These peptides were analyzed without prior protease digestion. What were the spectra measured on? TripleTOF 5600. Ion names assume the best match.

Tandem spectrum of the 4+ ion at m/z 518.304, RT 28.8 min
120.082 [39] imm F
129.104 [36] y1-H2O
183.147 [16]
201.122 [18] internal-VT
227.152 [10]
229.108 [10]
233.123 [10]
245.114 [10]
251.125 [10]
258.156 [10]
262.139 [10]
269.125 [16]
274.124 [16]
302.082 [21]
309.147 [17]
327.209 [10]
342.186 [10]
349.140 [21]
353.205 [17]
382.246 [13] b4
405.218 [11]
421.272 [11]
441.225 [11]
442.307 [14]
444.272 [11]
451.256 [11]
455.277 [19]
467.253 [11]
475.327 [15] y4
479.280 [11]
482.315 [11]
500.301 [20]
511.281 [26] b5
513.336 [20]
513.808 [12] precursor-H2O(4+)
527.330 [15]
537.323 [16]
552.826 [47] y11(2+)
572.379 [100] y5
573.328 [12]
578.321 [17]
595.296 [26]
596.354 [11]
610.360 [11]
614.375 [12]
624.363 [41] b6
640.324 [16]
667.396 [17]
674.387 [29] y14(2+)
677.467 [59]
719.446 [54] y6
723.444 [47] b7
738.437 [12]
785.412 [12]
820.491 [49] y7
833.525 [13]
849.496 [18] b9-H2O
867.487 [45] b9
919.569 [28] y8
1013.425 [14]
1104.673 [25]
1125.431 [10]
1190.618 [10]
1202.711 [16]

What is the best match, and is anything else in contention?
GPVKELVGSVGGAVTFPLKSK [99%]